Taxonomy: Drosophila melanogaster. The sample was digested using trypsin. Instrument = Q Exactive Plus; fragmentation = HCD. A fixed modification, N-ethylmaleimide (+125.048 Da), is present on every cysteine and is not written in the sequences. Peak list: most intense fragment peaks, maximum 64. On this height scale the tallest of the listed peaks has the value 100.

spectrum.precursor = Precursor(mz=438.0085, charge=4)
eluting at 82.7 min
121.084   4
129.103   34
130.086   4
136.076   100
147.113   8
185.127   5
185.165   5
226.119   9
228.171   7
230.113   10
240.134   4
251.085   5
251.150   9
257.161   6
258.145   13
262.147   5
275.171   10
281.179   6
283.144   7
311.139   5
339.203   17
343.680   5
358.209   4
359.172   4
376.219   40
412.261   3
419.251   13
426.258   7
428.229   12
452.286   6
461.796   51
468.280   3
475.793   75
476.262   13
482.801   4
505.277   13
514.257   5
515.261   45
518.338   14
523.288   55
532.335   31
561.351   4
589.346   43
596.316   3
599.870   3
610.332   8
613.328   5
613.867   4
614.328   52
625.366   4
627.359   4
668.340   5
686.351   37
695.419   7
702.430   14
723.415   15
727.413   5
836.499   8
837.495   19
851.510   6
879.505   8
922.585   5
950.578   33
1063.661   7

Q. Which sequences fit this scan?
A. VKIDRPAGIIYFTQK [0.99]

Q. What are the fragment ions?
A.
129.10 y1-H2O
130.09 y1-NH3
136.08 Imm-Y
147.11 y1
226.12 internal-PAG
228.17 b2
230.11 internal-TQ
257.16 y2-H2O
258.15 y2-NH3
262.15 y4++
275.17 y2
283.14 internal-YF-CO
311.14 internal-YF
339.20 internal-PAGI
343.68 y5++
358.21 y3-H2O
376.22 y3
419.25 b8++
452.29 internal-PAGII
475.79 b9++
505.28 y4-H2O
523.29 y4
532.34 b10++
613.87 b11++
668.34 y5-H2O
686.35 y5
837.50 b8
922.59 a9
950.58 b9
1063.66 b10

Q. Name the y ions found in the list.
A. y1, y2, y3, y4 and y5.

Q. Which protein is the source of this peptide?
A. GH11341p (Rpn5, Q9V3Z4), residues 445 to 459.